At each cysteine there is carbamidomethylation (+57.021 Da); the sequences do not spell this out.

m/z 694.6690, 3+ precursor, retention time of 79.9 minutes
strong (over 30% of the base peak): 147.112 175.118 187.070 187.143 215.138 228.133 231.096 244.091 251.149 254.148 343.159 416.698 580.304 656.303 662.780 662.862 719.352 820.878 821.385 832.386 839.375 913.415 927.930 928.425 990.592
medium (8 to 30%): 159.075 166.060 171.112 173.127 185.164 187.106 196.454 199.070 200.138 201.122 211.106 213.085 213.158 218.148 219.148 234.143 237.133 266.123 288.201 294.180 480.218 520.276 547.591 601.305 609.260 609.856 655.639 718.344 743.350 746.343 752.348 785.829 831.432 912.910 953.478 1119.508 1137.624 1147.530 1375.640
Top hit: VQDVHQDLDSIHDEYLR (confident, 99%)
Mods: none
Theoretical neutral mass: 2080.9814 Da
Precursor error: +1.8 ppm
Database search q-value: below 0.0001
Protein: Desmoplakin (DSP, A0A671Y523)
Organism: Sparus aurata
Measured neutral mass: 2080.985 Da
Annotation: 175.12 y1 | 200.14 a2 | 211.11 b2-17 | 228.13 b2 | 288.20 y2 | 343.16 b3 | 416.70 y6^2 | 480.22 QDVH internal | 580.30 y4 | 743.35 y12-18^2 | 752.35 y12^2 | 820.88 y13^2 | 821.39 y13^2 13C | 832.39 y6 | 927.93 y15^2 | 928.43 y15^2 13C | 1119.51 b10-18 | 1147.53 y9 | 1375.64 y11

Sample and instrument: Sample organism: Sparus aurata. Sample conditions: material: skin mucus; treatment: hypoxia. Digestion enzyme: trypsin. The mass spectrometer was Q Exactive.